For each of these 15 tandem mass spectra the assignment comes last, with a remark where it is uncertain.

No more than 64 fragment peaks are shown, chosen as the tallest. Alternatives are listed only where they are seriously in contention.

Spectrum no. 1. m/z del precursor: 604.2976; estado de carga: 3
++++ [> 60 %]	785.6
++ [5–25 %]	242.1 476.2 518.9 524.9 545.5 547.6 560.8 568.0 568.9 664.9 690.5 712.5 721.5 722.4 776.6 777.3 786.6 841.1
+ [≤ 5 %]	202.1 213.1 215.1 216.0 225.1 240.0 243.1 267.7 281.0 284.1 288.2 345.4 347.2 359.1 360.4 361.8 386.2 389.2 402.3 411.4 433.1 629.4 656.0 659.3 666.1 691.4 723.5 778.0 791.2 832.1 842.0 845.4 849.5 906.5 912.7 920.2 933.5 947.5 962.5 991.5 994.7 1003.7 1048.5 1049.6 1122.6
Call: LQQIEEAESATLEATR with a sodium ion in place of a proton (+21.982 Da) (unlocalised)
P(correct): 90%
Other candidates: none in contention
Fragment assignments:
m/z 785.6: y14++
m/z 776.6: y14-H2O++
m/z 721.5: y13++
m/z 524.9: y10++
m/z 664.9: y12++
m/z 476.2: y4+
m/z 690.5: y6+
m/z 242.1: b2+
m/z 656.0: y12-H2O++
m/z 225.1: b2-NH3+
m/z 849.5: y15++
m/z 691.4: y6+ iso1
m/z 659.3: b12-H2O++
m/z 347.2: y3+

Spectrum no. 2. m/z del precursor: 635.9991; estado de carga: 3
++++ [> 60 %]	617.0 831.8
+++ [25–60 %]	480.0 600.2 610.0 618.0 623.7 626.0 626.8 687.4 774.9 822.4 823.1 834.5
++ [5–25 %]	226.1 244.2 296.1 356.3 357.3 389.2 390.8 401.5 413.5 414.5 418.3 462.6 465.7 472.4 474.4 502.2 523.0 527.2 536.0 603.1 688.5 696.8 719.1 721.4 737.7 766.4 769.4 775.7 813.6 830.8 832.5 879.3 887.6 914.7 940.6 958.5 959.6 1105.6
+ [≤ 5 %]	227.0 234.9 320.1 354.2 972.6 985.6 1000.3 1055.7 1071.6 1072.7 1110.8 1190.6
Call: TQHLDLSYIM(+15.99)SSVGLPK at M+1
P(correct): 99%
Other candidates: none in contention
Fragment assignments:
m/z 831.8: b15++
m/z 687.4: y7+
m/z 774.9: b14++
m/z 600.2: y6+
m/z 610.0: b10++
m/z 822.4: b15-H2O++
m/z 834.5: y8+
m/z 480.0: b8++
m/z 958.5: b8+
m/z 244.2: y2+
m/z 414.5: y4+
m/z 688.5: y7+ iso1
m/z 474.4: y9++
m/z 527.2: b9-H2O++
m/z 357.3: y3+
m/z 959.6: b8+ iso1
m/z 696.8: b12++
m/z 226.1: y2-H2O+
m/z 1071.6: b9+

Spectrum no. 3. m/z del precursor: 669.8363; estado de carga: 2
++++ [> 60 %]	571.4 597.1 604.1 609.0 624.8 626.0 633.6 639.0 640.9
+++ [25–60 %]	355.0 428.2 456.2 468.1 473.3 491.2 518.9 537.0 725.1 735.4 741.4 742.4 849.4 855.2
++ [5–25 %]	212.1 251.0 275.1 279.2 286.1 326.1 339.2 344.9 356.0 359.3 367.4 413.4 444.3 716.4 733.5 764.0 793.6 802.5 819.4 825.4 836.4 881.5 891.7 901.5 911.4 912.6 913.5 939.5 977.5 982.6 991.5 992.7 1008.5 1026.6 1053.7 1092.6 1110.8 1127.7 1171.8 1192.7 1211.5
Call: PNTDGIHIENTK
P(correct): 99%
Other candidates: none in contention
Fragment assignments:
m/z 741.4: y6+
m/z 491.2: y4+
m/z 428.2: b4+
m/z 456.2: y8++
m/z 468.1: b5-NH3+
m/z 735.4: b7+
m/z 1127.7: y10+
m/z 911.4: y8+
m/z 1026.6: y9+
m/z 977.5: b9+
m/z 1192.7: b11+
m/z 212.1: b2+
m/z 1008.5: y9-H2O+

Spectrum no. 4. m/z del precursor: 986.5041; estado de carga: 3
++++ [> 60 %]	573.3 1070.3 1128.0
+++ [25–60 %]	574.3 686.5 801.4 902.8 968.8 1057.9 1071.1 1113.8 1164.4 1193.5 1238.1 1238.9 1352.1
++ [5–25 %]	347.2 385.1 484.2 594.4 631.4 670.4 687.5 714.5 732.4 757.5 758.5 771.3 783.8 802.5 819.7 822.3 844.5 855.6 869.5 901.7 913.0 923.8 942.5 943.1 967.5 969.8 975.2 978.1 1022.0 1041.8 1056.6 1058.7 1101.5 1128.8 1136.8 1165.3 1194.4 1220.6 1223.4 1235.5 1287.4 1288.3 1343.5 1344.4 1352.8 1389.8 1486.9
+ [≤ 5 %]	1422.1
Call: (+57.02)-VVEVFTSPSAPSRPVNELFSAIPEDGR
P(correct): 75%
Other candidates: none in contention
Fragment assignments:
m/z 573.3: y5+
m/z 1070.3: y20++
m/z 1164.4: y22++
m/z 801.4: b7-H2O+
m/z 1193.5: b22++
m/z 1238.1: y23++
m/z 1113.8: y21++
m/z 1352.1: y25++
m/z 574.3: y5+ iso1
m/z 1057.9: b19++
m/z 686.5: y6+
m/z 942.5: y17++
m/z 631.4: b5+
m/z 802.5: b7-H2O+ iso1
m/z 484.2: b4+
m/z 1101.5: b20++
m/z 844.5: y8+
m/z 975.2: b18-H2O++
m/z 901.7: y25+++
m/z 732.4: b6+
m/z 385.1: b3+
m/z 1136.8: b21++
m/z 757.5: y7+
m/z 1056.6: b10-H2O+
m/z 978.1: y18++
m/z 347.2: y3+
m/z 687.5: y6+ iso1
m/z 1287.4: y24++
m/z 1022.0: y19++

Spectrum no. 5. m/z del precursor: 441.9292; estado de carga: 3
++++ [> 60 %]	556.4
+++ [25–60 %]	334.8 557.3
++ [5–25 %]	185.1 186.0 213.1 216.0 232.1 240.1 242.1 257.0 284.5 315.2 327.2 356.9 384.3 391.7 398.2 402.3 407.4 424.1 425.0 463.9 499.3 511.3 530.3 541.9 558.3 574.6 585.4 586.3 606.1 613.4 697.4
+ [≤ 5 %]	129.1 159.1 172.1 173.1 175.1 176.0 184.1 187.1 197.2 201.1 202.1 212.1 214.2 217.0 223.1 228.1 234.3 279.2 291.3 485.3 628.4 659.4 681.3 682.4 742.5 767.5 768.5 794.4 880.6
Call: VINALAK(+57.02)PIDGR
P(correct): 90%
Other candidates: none in contention
Fragment assignments:
m/z 556.4: y10++
m/z 185.1: a2+
m/z 213.1: b2+
m/z 511.3: b5+
m/z 463.9: y8++
m/z 384.3: b7++
m/z 407.4: y7++
m/z 398.2: b4+
m/z 499.3: y9++
m/z 232.1: y2+
m/z 327.2: b3+
m/z 279.2: y5++
m/z 767.5: b7+
m/z 175.1: y1+
m/z 742.5: y6+

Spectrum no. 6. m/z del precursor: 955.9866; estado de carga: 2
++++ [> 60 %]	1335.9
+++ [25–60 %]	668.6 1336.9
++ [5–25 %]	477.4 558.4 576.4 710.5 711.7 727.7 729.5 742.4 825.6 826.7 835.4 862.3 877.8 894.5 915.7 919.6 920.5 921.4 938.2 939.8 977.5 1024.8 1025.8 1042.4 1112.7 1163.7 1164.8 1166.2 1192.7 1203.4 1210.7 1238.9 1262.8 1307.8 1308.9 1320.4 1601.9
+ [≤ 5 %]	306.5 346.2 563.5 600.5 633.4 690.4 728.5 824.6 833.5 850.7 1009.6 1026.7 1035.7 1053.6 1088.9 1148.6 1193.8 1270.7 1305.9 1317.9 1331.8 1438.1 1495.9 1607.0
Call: LVDTFPGQS(+27.99)IDFFGALR
P(correct): 85%
Other candidates: none in contention
Fragment assignments:
m/z 1335.9: y12+
m/z 1336.9: y12+ iso1
m/z 668.6: y12++
m/z 576.4: b5+
m/z 1163.7: y10-H2O+
m/z 710.5: y6+
m/z 558.4: b5-H2O+
m/z 825.6: y7+
m/z 563.5: y5+
m/z 1495.9: b13+
m/z 1035.7: y9-H2O+
m/z 1331.8: b12-NH3+
m/z 1053.6: y9+
m/z 1317.9: y12-H2O+

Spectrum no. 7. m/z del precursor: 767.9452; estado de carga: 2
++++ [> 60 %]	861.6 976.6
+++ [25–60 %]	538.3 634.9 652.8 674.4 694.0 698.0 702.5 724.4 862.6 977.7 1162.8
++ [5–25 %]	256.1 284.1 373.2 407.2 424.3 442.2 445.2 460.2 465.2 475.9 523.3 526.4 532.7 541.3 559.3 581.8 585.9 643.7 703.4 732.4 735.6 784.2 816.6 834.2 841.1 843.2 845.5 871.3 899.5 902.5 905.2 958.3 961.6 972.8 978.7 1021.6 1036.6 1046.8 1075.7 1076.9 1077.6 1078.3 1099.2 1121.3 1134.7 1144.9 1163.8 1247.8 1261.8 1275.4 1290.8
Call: TTAVSVDPIIHIGVL
P(correct): 99%
Other candidates: none in contention
Fragment assignments:
m/z 976.6: y9+
m/z 861.6: y8+
m/z 1162.8: y11+
m/z 862.6: y8+ iso1
m/z 977.7: y9+ iso1
m/z 538.3: y5+
m/z 702.5: b14++
m/z 674.4: b7+
m/z 581.8: y11++
m/z 442.2: b5-H2O+
m/z 1163.8: y11+ iso1
m/z 1075.7: y10+
m/z 559.3: b6+
m/z 1076.9: y10+ iso1
m/z 541.3: b6-H2O+
m/z 373.2: b4+
m/z 1261.8: y12+
m/z 1134.7: b11+
m/z 460.2: b5+
m/z 1247.8: b12+
m/z 256.1: b3-H2O+

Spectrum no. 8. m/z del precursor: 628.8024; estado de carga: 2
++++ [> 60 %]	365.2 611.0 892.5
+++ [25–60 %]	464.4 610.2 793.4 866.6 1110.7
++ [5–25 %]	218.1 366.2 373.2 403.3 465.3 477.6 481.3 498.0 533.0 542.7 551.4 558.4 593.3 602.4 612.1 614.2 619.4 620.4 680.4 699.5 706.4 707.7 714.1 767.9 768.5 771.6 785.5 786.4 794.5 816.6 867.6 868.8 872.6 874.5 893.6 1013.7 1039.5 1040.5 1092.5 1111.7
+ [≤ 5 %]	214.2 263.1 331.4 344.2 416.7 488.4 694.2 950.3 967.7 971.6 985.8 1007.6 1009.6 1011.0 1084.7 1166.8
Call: (+27.99)-SFQC(+57.02)ELVFAK
P(correct): 80%
Other candidates: S(+27.99)FQC(+57.02)ELVFAK (prob. 10%)
Localization is not certain.
Fragment assignments for the first candidate:
m/z 892.5: b7+
m/z 365.2: y3+
m/z 866.6: y7+
m/z 1110.7: b9+
m/z 793.4: b6+
m/z 464.4: y4+
m/z 1039.5: b8+
m/z 706.4: y6+
m/z 893.6: b7+ iso1
m/z 794.5: b6+ iso1
m/z 874.5: b7-H2O+
m/z 1111.7: b9+ iso1
m/z 366.2: y3+ iso1
m/z 1040.5: b8+ iso1
m/z 373.2: b3-H2O+
m/z 465.3: y4+ iso1
m/z 218.1: y2+
m/z 867.6: y7+ iso1
m/z 498.0: y8++
m/z 551.4: b4+
m/z 1092.5: b9-H2O+
m/z 263.1: b2+

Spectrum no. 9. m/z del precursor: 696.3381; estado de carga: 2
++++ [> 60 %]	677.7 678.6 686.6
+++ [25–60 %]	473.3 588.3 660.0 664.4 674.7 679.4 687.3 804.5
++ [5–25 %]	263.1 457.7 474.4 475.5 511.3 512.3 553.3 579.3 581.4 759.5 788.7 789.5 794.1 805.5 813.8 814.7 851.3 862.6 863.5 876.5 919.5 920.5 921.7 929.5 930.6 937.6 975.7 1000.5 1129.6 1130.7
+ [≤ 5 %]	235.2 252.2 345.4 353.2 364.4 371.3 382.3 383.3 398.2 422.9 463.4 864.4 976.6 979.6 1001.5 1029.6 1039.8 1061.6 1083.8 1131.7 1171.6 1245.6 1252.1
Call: VYEADLLDPNS(+27.99)K
P(correct): 85%
Other candidates: none in contention
Fragment assignments:
m/z 588.3: y5+
m/z 804.5: b7+
m/z 473.3: y4+
m/z 687.3: p-H2O++
m/z 919.5: b8+
m/z 1129.6: y10+
m/z 929.5: y8+
m/z 1130.7: y10+ iso1
m/z 1000.5: y9+
m/z 920.5: b8+ iso1
m/z 805.5: b7+ iso1
m/z 814.7: y7+
m/z 930.6: y8+ iso1
m/z 474.4: y4+ iso1
m/z 263.1: b2+
m/z 463.4: b4+
m/z 235.2: a2+
m/z 1001.5: y9+ iso1
m/z 1245.6: b11+

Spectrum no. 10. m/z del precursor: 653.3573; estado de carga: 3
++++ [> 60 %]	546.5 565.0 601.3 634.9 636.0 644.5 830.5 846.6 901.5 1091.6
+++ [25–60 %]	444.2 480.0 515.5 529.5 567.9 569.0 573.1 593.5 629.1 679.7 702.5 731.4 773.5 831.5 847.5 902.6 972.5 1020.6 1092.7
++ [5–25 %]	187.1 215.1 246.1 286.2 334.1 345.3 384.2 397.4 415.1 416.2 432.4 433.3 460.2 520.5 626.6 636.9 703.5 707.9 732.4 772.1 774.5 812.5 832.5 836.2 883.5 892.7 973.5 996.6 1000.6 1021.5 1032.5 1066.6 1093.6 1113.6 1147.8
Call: (+57.02)-RKDPGTVFVAGATGQAGIR
P(correct): 60%
Other candidates: RKD(+57.02)PGTVFVAGATGQAGIR (prob. 10%)
Localization is not certain.
Fragment assignments for the first candidate:
m/z 830.5: y9+
m/z 601.3: y6+
m/z 565.0: b10++
m/z 901.5: y10+
m/z 679.7: b13++
m/z 702.5: y7+
m/z 831.5: y9+ iso1
m/z 529.5: b9++
m/z 629.1: b12++
m/z 902.6: y10+ iso1
m/z 593.5: b11++
m/z 480.0: b8++
m/z 773.5: y8+
m/z 520.5: b9-H2O++
m/z 416.2: y4+
m/z 707.9: b14++
m/z 703.5: y7+ iso1
m/z 772.1: b15++
m/z 345.3: y3+
m/z 883.5: b18-H2O++ or y10-H2O+
m/z 836.2: b17++
m/z 774.5: y8+ iso1
m/z 892.7: b18++
m/z 1000.6: y11+
m/z 1147.8: y12+

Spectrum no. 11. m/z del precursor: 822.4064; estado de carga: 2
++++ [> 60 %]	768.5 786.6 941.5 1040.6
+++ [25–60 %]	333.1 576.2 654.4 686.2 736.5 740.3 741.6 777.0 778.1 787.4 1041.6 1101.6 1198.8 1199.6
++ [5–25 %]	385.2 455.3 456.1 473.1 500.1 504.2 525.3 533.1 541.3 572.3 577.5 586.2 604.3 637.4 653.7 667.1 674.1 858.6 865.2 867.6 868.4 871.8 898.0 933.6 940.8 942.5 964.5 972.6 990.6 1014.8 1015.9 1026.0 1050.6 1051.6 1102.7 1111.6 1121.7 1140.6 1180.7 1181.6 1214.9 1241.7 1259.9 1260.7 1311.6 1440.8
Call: NAFLSAVN(+0.98)SYPQFGK
P(correct): 75%
Other candidates: NAFLSAVNSYPQ(+0.98)FGK (prob. 10%)
Localization is not certain.
Fragment assignments for the first candidate:
m/z 941.5: y8+
m/z 1040.6: y9+
m/z 576.2: y5+
m/z 1198.8: y11+
m/z 1041.6: y9+ iso1
m/z 333.1: b3+
m/z 942.5: y8+ iso1
m/z 1311.6: y12+
m/z 586.2: b6-H2O+
m/z 1111.6: y10+
m/z 1181.6: y11-NH3+
m/z 533.1: b5+
m/z 604.3: b6+
m/z 1440.8: b13+ or y13-H2O+
m/z 1180.7: y11-H2O+

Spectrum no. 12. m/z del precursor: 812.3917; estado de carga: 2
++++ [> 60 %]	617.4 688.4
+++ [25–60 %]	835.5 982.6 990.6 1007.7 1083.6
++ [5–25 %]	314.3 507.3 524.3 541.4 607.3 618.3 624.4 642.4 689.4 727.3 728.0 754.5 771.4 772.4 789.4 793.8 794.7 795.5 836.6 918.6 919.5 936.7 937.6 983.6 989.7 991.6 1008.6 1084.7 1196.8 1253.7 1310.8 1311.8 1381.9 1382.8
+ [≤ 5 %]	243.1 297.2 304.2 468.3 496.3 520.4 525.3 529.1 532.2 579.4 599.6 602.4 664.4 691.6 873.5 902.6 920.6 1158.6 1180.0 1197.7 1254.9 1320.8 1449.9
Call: (+57.02)-GQAGGLTFFAPSEER
P(correct): 65%
Other candidates: none in contention
Fragment assignments:
m/z 617.4: y5+
m/z 688.4: y6+
m/z 1083.6: y9+
m/z 835.5: y7+
m/z 1007.7: b10+
m/z 990.6: b10-NH3+
m/z 982.6: y8+
m/z 618.3: y5+ iso1
m/z 919.5: b9-NH3+
m/z 1084.7: y9+ iso1
m/z 524.3: b6-NH3+
m/z 983.6: y8+ iso1
m/z 689.4: y6+ iso1
m/z 991.6: b10-NH3+ iso1
m/z 772.4: b8-NH3+
m/z 936.7: b9+
m/z 836.6: y7+ iso1
m/z 1008.6: b10+ iso1
m/z 989.7: b10-H2O+
m/z 1381.9: y13+
m/z 1311.8: y12+ iso1
m/z 1310.8: y12+
m/z 789.4: b8+
m/z 1382.8: y13+ iso1
m/z 771.4: b8-H2O+
m/z 642.4: b7+
m/z 937.6: b9+ iso1
m/z 1253.7: y11+
m/z 624.4: b7-H2O+
m/z 541.4: b6+
m/z 918.6: b9-H2O+
m/z 1196.8: y10+
m/z 314.3: b3+
m/z 920.6: b9-NH3+ iso1
m/z 691.6: y13++
m/z 1449.9: b14+
m/z 520.4: y4+
m/z 304.2: y2+
m/z 243.1: b2+
m/z 525.3: b6-NH3+ iso1
m/z 1254.9: y11+ iso1
m/z 1197.7: y10+ iso1
m/z 297.2: b3-NH3+
m/z 1320.8: b13+

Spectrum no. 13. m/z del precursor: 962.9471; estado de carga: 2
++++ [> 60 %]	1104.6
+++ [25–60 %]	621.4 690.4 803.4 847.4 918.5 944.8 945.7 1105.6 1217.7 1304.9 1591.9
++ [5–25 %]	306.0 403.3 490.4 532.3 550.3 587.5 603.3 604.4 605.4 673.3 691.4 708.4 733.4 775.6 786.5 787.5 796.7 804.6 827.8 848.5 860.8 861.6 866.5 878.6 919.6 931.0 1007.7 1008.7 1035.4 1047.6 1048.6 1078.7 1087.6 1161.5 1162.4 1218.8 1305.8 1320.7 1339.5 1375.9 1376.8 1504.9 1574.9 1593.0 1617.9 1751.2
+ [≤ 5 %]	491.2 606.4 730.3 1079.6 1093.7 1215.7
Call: (+57.02)-YLSEASLGEANQDSIDR
P(correct): 65%
Other candidates: none in contention
Fragment assignments:
m/z 1104.6: y10+
m/z 918.5: y8+
m/z 803.4: b7-H2O+
m/z 847.4: y7+
m/z 1105.6: y10+ iso1
m/z 1304.9: y12+
m/z 690.4: b6-H2O+
m/z 621.4: b5+
m/z 1591.9: y15+
m/z 1217.7: y11+
m/z 1078.7: b10+
m/z 1007.7: b9+
m/z 878.6: b8+
m/z 1047.6: y9+
m/z 1305.8: y12+ iso1
m/z 1375.9: y13+
m/z 919.6: y8+ iso1
m/z 848.5: y7+ iso1
m/z 804.6: b7-H2O+ iso1
m/z 708.4: b6+
m/z 1048.6: y9+ iso1
m/z 605.4: y5+
m/z 1320.7: b12+
m/z 1087.6: y10-NH3+
m/z 691.4: b6-H2O+ iso1
m/z 787.5: y15-H2O++
m/z 1593.0: y15+ iso1
m/z 550.3: b4+
m/z 1617.9: b15-H2O+
m/z 490.4: y4+
m/z 604.4: b5-NH3+
m/z 796.7: y15++
m/z 1218.8: y11+ iso1
m/z 532.3: b4-H2O+
m/z 733.4: y6+
m/z 1574.9: y15-NH3+
m/z 1008.7: b9+ iso1
m/z 587.5: y5-H2O+
m/z 603.3: b5-H2O+
m/z 1376.8: y13+ iso1
m/z 1079.6: b10+ iso1
m/z 606.4: y5+ iso1
m/z 491.2: y4+ iso1

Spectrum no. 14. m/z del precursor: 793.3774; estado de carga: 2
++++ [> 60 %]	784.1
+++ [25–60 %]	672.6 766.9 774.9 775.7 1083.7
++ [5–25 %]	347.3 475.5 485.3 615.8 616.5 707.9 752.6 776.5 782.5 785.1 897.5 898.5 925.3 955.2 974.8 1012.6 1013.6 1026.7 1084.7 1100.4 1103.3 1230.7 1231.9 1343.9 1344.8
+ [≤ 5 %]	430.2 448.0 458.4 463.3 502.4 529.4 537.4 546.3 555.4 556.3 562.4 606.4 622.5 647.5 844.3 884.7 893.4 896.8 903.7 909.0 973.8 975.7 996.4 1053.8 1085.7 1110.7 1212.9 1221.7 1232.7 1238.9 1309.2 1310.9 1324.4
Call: QIIM(+15.99)ADDC(+57.02)FQSLK at M+1
P(correct): 99%
Other candidates: none in contention
Fragment assignments:
m/z 784.1: p-H2O++
m/z 1083.7: y9+
m/z 672.6: y11++
m/z 1012.6: y8+
m/z 1013.6: y8+ iso1
m/z 485.3: b4-NH3+
m/z 1230.7: y10+
m/z 782.5: y6+
m/z 1084.7: y9+ iso1
m/z 615.8: y10++
m/z 1343.9: y11+
m/z 347.3: y3+
m/z 897.5: y7+
m/z 475.5: y4+
m/z 1231.9: y10+ iso1
m/z 622.5: y5+
m/z 556.3: b5-NH3+
m/z 1221.7: b10-NH3+
m/z 555.4: b5-H2O+
m/z 458.4: y4-NH3+
m/z 502.4: b4+

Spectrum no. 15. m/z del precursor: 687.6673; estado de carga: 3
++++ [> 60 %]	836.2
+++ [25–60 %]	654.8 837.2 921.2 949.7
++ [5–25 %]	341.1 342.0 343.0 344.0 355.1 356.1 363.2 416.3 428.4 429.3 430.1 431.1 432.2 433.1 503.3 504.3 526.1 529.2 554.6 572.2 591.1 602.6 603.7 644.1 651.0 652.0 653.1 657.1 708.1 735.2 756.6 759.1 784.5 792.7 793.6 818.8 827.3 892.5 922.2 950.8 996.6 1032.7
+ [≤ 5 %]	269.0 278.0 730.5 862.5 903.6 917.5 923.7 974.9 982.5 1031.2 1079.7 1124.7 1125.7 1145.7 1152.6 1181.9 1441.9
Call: YGGLSN(+0.98)GEHLEDVSVSLAGR
P(correct): 90%
Other candidates: none in contention
Fragment assignments:
m/z 836.2: y16++
m/z 921.2: y18++
m/z 949.7: y19++
m/z 792.7: y15++
m/z 503.3: y5+
m/z 735.2: y14++
m/z 363.2: a4+
m/z 892.5: y17++
m/z 1032.7: y10+
m/z 416.3: y4+
m/z 428.4: y12+++
m/z 504.3: y5+ iso1
m/z 730.5: b14++
m/z 903.6: y9+
m/z 278.0: b3+
m/z 1145.7: y11+

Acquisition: The origin of the sample is Populus tremula x Populus alba. Digestion of the proteins employed trypsin. Data acquired on LTQ Orbitrap Velos. The fragment scans are low resolution (about ±0.5 m/z).